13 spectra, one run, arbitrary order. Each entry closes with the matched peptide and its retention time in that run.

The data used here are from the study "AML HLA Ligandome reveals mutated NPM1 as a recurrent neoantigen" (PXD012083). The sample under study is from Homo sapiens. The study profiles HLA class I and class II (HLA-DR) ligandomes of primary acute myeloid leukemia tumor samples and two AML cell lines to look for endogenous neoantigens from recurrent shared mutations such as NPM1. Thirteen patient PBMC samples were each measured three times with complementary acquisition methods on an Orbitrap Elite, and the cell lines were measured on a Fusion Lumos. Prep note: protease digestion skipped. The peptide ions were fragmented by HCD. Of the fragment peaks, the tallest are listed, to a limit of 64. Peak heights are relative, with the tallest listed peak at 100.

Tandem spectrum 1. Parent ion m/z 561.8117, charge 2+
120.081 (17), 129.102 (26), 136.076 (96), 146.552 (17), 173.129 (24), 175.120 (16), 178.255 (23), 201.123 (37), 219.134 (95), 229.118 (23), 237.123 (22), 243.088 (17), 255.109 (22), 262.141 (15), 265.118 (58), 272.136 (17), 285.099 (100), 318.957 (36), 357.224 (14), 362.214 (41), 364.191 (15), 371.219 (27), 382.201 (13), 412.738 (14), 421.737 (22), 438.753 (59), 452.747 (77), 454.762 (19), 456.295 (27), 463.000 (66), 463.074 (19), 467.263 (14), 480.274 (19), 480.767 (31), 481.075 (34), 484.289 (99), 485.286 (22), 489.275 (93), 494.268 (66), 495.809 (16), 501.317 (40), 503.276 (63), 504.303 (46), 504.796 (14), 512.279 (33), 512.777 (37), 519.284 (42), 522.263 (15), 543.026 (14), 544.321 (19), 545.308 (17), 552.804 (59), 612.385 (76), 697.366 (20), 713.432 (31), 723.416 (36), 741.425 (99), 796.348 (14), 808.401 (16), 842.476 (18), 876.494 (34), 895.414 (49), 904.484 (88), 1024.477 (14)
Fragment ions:
y2: 219.134
y3: 382.201
y8^2: 504.303
b2: 272.136
b4: 484.289
b5: 612.385
b6: 741.425
b6^2: 371.219
b7: 904.484
b7^2: 452.747
b8^2: 503.276
y2-H2O: 201.123
y3-H2O: 364.191
b2-NH3: 255.109
b4-NH3: 467.263
b6-H2O: 723.416
b6-H2O^2: 362.214
b8-H2O^2: 494.268
a3: 357.224
a4: 456.295
a6: 713.432
a7: 876.494
parent-H2O^2: 552.804
internal-YT-CO: 237.123
internal-YT: 265.118
Imm-Y: 136.076
Sequence: DRLVKEYTV [near certain, 99%]
Recorded at 48.8 min

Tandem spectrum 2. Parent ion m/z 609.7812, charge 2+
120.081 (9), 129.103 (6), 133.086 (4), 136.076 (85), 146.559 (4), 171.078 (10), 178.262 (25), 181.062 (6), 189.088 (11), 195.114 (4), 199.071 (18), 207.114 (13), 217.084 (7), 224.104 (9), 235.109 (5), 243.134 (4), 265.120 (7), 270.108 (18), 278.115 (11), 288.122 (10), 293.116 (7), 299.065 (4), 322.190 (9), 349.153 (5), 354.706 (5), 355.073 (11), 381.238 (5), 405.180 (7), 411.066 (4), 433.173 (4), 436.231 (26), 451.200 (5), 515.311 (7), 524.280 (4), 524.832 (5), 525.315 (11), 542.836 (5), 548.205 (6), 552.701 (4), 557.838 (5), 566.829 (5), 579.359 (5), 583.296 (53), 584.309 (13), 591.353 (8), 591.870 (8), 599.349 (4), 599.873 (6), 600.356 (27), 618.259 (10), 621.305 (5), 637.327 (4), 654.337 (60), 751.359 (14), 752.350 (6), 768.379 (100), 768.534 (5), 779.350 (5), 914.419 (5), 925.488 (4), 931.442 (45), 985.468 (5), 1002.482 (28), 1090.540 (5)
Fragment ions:
y2: 322.190
y3: 436.231
y4: 583.296
y5: 654.337
y6: 768.379
y7: 931.442
y8: 1002.482
b2: 217.084
b3: 288.122
y6-NH3: 751.359
y7-NH3: 914.419
b2-H2O: 199.071
b3-H2O: 270.108
b4-H2O: 433.173
b5-NH3: 548.205
b6-H2O: 618.259
a2: 189.088
internal-AY-CO: 207.114
internal-AY: 235.109
internal-YN: 278.115
internal-AYN: 349.153
Imm-F: 120.081
Imm-Y: 136.076
Sequence: ESAYNAFNRF [near certain, 99%]
Recorded at 71.6 min

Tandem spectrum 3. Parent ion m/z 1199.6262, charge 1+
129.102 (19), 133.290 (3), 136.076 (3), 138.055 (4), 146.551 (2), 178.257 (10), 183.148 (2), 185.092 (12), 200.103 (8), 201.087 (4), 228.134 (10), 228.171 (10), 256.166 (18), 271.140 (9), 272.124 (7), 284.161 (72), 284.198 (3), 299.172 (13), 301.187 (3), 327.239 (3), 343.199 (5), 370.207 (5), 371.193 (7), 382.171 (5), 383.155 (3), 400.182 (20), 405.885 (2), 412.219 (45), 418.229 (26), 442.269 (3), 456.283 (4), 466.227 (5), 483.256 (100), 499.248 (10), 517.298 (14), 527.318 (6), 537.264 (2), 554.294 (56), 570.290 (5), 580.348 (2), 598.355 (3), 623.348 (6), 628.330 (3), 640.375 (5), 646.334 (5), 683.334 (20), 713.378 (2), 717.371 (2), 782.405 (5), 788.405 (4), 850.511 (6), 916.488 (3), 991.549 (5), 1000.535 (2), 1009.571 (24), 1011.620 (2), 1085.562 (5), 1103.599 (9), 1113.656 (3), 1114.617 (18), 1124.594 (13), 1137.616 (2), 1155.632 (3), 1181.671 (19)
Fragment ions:
y4: 418.229
y5: 517.298
y6: 646.334
y7: 717.371
b2: 185.092
b3: 284.161
b4: 412.219
b5: 483.256
b6: 554.294
b7: 683.334
b8: 782.405
b10: 1009.571
b11: 1124.594
y3-H2O: 272.124
y6-H2O: 628.330
b6-NH3: 537.264
b10-H2O: 991.549
a3: 256.166
internal-QA: 200.103
internal-AE: 201.087
internal-VQ: 228.134
internal-VK: 228.171
internal-QAA: 271.140
internal-AVQ: 299.172
internal-VKV: 327.239
internal-KVD: 343.199
internal-AVQA: 370.207
internal-AAEV: 371.193
internal-QAAE: 400.182
internal-VKVD: 442.269
internal-EVKV: 456.283
Sequence: [Acetyl]-AAVQAAEVKVDG [near certain, 99%]
Recorded at 63.6 min

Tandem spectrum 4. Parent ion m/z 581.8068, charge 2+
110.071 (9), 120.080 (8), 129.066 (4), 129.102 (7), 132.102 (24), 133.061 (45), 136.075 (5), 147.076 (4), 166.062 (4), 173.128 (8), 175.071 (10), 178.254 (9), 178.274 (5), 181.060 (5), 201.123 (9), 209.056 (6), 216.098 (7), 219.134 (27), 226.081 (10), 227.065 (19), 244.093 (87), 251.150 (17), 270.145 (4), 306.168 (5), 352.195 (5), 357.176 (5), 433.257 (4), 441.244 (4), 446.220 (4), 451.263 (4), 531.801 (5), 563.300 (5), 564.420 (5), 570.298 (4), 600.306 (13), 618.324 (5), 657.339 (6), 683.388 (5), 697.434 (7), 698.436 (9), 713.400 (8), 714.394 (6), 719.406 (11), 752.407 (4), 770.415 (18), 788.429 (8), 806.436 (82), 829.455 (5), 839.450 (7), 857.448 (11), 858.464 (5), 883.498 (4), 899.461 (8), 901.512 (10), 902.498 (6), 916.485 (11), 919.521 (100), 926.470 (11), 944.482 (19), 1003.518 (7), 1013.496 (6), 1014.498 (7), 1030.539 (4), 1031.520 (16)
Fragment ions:
y1: 132.102
y2: 219.134
y3: 306.168
y6: 563.300
y7: 719.406
y8: 806.436
y9: 919.521
b2: 244.093
b3: 357.176
b5: 600.306
b6: 713.400
b7: 770.415
b8: 857.448
b9: 944.482
b10: 1031.520
y2-H2O: 201.123
y8-H2O: 788.429
y9-H2O: 901.512
y9-NH3: 902.498
y9-H2O^2: 451.263
b2-H2O: 226.081
b2-NH3: 227.065
b7-H2O: 752.407
b9-H2O: 926.470
b10-H2O: 1013.496
a2: 216.098
a8: 829.455
a9: 916.485
a10: 1003.518
internal-SS-CO: 147.076
internal-SS: 175.071
b10-H2O iso1: 1014.498
Sequence: DQLSRLGSSSL [near certain, 99%]
Recorded at 62.8 min

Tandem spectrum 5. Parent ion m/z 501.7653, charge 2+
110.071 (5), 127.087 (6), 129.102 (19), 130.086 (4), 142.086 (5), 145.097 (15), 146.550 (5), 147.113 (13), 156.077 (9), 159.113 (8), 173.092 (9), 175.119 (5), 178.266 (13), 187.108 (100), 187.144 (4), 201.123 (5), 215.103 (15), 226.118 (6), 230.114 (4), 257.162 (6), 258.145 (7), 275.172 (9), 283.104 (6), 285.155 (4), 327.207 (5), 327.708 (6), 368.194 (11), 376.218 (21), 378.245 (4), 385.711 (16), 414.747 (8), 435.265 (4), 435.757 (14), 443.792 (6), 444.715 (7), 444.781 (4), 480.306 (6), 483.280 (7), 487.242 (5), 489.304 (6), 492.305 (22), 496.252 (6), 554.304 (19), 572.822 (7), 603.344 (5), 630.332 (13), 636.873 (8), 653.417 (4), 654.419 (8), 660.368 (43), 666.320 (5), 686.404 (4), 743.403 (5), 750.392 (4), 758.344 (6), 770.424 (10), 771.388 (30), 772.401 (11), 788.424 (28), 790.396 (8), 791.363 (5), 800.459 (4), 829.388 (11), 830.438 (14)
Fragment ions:
y1: 147.113
y2: 275.172
y3: 376.218
y4: 489.304
y5: 603.344
y6: 660.368
y7: 788.424
b2: 215.103
y1-H2O: 129.102
y1-NH3: 130.086
y2-H2O: 257.162
y2-NH3: 258.145
y7-H2O: 770.424
y7-H2O^2: 385.711
a2: 187.108
internal-TQ: 230.114
internal-VQG: 285.155
Sequence: DVQGNITQK [near certain, 99%]
Recorded at 26.2 min

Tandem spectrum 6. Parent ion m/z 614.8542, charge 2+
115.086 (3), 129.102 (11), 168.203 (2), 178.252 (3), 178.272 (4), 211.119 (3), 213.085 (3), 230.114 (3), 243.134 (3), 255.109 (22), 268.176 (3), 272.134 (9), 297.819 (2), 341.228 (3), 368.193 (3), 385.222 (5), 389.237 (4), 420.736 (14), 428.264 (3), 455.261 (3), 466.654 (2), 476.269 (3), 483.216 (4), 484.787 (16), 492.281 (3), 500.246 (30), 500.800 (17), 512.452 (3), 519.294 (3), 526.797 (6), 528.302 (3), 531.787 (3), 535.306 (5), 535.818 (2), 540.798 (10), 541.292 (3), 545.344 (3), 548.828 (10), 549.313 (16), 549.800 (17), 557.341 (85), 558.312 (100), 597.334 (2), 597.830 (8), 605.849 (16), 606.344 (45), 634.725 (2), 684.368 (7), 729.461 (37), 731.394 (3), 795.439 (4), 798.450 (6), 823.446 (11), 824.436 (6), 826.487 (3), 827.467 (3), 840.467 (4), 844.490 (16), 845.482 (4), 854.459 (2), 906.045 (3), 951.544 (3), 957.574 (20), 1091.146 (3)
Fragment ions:
y3: 389.237
y4: 545.344
y6: 729.461
y7: 844.490
y8: 957.574
y9^2: 557.341
b2: 272.134
b3: 385.222
b4: 500.246
b6: 684.368
b7: 840.467
b7^2: 420.736
b8^2: 484.787
b9^2: 549.313
y2-H2O: 243.134
y7-H2O: 826.487
y7-NH3: 827.467
y9-NH3^2: 548.828
b2-NH3: 255.109
b3-NH3: 368.193
b4-NH3: 483.216
b7-NH3: 823.446
b8-NH3: 951.544
b8-NH3^2: 476.269
b9-NH3^2: 540.798
parent-H2O^2: 605.849
parent-NH3^2: 606.344
internal-LAR: 341.228
Sequence: DRLDLARKEL [near certain, 99%]
Recorded at 51.6 min

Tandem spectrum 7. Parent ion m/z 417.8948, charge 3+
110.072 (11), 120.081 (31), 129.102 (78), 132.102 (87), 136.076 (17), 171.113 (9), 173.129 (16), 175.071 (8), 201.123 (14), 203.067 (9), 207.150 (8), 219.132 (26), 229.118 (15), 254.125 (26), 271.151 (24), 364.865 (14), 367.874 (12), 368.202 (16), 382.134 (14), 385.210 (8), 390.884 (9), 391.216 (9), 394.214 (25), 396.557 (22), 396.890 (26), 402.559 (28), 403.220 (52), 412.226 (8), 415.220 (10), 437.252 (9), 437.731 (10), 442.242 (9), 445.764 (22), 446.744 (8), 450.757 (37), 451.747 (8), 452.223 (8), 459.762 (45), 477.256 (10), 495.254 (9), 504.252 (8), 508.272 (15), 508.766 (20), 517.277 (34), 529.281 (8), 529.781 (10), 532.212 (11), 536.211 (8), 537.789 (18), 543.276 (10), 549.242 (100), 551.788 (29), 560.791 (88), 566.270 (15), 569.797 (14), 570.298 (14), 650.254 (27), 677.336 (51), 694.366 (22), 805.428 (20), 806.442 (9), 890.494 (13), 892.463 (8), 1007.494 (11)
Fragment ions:
y1: 132.102
y2: 219.132
b2: 271.151
b4: 549.242
b5: 677.336
b6: 805.428
b6^2: 403.220
b7^2: 459.762
b8^2: 517.277
b9^2: 560.791
y2-H2O: 201.123
b2-NH3: 254.125
b4-NH3: 532.212
b6-H2O^2: 394.214
b7-H2O^2: 450.757
b8-H2O^2: 508.272
b8-NH3^2: 508.766
b9-H2O^2: 551.788
internal-DS-CO: 175.071
internal-DS: 203.067
internal-ID: 229.118
Imm-Y: 136.076
Sequence: NRYDKKIDSL [near certain, 99%]
Recorded at 36.8 min

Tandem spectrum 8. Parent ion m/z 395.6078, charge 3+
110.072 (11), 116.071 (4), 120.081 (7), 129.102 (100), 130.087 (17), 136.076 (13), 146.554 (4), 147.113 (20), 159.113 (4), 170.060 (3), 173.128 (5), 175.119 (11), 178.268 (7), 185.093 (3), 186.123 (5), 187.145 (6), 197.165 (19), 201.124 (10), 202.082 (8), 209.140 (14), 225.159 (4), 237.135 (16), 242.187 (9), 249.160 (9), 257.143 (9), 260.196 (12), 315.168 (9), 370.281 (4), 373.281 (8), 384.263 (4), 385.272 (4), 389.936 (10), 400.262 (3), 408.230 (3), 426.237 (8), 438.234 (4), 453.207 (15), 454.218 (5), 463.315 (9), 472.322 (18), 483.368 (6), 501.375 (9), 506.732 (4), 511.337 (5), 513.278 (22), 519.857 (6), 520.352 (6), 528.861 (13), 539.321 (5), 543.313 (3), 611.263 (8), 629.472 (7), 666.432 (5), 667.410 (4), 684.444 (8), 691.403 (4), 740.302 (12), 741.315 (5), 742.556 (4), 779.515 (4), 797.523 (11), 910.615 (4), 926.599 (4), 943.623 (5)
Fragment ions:
y1: 147.113
y2: 260.196
y3: 373.281
y3^2: 187.145
y4: 501.375
y5: 629.472
y6: 742.556
y8: 943.623
y8^2: 472.322
y9^2: 528.861
b2: 242.187
b6: 684.444
b8^2: 463.315
b9^2: 519.857
y1-H2O: 129.102
y1-NH3: 130.087
y4-H2O: 483.368
y8-NH3: 926.599
y9-NH3^2: 520.352
b2-NH3: 225.159
b4-NH3: 426.237
b5-NH3: 539.321
b6-H2O: 666.432
b6-NH3: 667.410
parent-NH3^3: 389.936
internal-ISN: 315.168
internal-LKK: 370.281
Sequence: KISNLKKILK [near certain, 99%]
Recorded at 31.9 min

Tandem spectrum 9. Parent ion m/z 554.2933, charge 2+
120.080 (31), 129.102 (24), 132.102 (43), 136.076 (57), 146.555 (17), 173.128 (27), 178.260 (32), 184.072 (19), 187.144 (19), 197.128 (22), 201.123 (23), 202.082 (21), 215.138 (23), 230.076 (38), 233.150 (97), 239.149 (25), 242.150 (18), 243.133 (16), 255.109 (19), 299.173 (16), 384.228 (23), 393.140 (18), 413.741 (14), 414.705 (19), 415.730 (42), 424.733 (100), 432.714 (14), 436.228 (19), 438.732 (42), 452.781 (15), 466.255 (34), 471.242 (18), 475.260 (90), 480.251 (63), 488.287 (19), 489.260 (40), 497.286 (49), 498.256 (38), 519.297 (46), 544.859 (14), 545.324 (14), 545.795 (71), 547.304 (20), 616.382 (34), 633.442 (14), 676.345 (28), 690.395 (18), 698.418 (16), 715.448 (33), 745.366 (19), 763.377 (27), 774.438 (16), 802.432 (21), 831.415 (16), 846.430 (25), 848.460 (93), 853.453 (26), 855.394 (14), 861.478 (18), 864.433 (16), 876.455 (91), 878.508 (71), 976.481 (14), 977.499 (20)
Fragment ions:
y1: 132.102
y5: 616.382
y6: 715.448
y7: 878.508
b2: 230.076
b3: 393.140
b8: 976.481
y2-H2O: 242.150
y2-NH3: 243.133
y6-NH3: 698.418
y7-NH3: 861.478
a2: 202.082
Imm-Y: 136.076
Sequence: NDYVRVTQL [very likely, 95%]
Recorded at 62.4 min

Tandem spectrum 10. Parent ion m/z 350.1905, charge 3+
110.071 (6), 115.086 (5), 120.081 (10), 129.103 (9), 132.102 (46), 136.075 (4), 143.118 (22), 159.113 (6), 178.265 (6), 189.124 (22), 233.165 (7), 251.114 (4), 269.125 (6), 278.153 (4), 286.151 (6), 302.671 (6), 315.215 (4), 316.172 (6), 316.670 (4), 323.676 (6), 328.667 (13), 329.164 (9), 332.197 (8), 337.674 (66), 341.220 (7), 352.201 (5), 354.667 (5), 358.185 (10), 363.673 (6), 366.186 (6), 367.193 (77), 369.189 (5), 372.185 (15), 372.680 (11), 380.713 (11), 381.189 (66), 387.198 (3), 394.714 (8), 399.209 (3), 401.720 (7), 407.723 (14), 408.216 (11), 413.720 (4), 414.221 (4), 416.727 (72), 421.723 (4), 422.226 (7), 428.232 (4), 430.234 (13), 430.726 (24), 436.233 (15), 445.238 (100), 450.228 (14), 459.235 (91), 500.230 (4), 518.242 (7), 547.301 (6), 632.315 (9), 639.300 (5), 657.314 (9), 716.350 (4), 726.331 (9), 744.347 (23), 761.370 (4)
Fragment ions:
y1: 132.102
y2: 189.124
b2: 286.151
b3: 387.198
b4: 518.242
b5^2: 337.674
b6: 761.370
b6^2: 381.189
b7^2: 430.726
b8^2: 459.235
b2-NH3: 269.125
b3-H2O: 369.189
b4-H2O: 500.230
b4-NH3^2: 251.114
b5-NH3: 657.314
b5-H2O^2: 328.667
b5-NH3^2: 329.164
b6-NH3: 744.347
b6-H2O^2: 372.185
b6-NH3^2: 372.680
b7-H2O^2: 421.723
b8-H2O^2: 450.228
Sequence: ERTMRSVGL [near certain, 99%]
Recorded at 41.2 min

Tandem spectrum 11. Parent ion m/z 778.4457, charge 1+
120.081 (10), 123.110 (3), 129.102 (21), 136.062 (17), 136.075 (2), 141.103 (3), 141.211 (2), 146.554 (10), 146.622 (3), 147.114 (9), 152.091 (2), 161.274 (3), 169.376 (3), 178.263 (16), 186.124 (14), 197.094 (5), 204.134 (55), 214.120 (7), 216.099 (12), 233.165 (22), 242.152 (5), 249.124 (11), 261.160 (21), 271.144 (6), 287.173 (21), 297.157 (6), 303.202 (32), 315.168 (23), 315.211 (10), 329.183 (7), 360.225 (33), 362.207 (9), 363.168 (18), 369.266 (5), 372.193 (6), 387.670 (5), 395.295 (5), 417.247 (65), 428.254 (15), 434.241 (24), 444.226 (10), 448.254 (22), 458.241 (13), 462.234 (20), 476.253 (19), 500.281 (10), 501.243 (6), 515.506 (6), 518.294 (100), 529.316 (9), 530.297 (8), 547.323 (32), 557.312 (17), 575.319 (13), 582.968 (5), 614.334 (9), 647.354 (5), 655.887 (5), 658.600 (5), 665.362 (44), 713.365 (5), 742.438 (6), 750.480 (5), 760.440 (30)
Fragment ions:
y1: 147.114
y2: 204.134
y3: 303.202
y4: 360.225
y5: 417.247
y6: 518.294
y7: 665.362
b2: 261.160
b3: 362.207
b5: 476.253
b6: 575.319
y1-H2O: 129.102
y2-H2O: 186.124
y6-H2O: 500.281
y7-H2O: 647.354
b5-H2O: 458.241
b6-H2O: 557.312
b7-H2O: 614.334
a2: 233.165
a5: 448.254
a6: 547.323
parent-H2O: 760.440
internal-GGV: 214.120
internal-TGG: 216.099
internal-FT: 249.124
internal-TGGV: 315.168
internal-FTGG: 363.168
Imm-F: 120.081
Sequence: IFTGGVGK [near certain, 99%]
Recorded at 49.7 min

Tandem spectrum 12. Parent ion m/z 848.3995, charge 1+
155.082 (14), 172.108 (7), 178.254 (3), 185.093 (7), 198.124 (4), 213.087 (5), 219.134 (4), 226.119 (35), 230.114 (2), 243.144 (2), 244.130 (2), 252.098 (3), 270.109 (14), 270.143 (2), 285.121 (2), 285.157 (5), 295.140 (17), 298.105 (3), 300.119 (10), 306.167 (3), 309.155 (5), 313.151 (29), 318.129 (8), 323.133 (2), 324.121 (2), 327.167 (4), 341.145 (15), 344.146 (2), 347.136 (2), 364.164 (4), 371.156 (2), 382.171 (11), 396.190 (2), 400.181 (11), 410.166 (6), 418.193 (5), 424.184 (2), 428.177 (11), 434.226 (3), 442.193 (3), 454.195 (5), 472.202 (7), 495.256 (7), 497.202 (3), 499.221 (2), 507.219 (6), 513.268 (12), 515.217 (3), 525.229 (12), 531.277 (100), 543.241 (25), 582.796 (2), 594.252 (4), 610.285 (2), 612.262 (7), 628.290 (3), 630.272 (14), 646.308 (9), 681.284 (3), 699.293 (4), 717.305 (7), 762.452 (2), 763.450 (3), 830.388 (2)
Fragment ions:
y2: 219.134
y3: 306.167
y5: 434.226
y6: 531.277
y7: 646.308
b3: 318.129
b5: 472.202
b6: 543.241
b7: 630.272
b8: 717.305
y6-H2O: 513.268
y7-H2O: 628.290
b5-H2O: 454.195
b6-H2O: 525.229
b7-H2O: 612.262
b8-H2O: 699.293
parent-H2O: 830.388
internal-PG: 155.082
internal-DP-CO: 185.093
internal-DP: 213.087
internal-PGA: 226.119
internal-DPG: 270.109
internal-PGAS: 313.151
internal-DPGA: 341.145
internal-TDPG: 371.156
internal-PGASS: 400.181
Sequence: TTDPGASSL [near certain, 99%]
Recorded at 40.5 min

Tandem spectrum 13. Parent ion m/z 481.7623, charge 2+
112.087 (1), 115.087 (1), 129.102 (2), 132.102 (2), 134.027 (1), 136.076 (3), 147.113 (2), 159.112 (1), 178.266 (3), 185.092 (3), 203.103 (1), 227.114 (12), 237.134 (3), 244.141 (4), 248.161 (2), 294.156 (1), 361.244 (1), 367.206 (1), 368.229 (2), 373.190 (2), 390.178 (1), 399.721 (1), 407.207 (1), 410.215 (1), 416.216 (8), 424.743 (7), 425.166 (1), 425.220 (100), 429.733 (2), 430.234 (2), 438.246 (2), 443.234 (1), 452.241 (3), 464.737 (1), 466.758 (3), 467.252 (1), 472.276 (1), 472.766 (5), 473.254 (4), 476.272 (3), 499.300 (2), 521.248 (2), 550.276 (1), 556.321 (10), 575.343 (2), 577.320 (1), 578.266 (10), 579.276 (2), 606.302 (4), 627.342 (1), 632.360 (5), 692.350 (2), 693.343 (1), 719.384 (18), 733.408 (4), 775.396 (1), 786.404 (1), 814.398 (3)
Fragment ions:
y1: 132.102
y5: 499.300
y6: 556.321
y7: 719.384
y8^2: 438.246
b2: 244.141
b3: 407.207
b5: 521.248
b6: 578.266
b8^2: 416.216
y3-NH3: 368.229
y8-NH3^2: 429.733
b2-NH3: 227.114
b3-NH3: 390.178
b8-NH3: 814.398
a6: 550.276
parent-NH3^2: 473.254
Imm-R-NH3: 112.087
Imm-Y: 136.076
Sequence: SRYGGGPRL [near certain, 99%]
Recorded at 33.5 min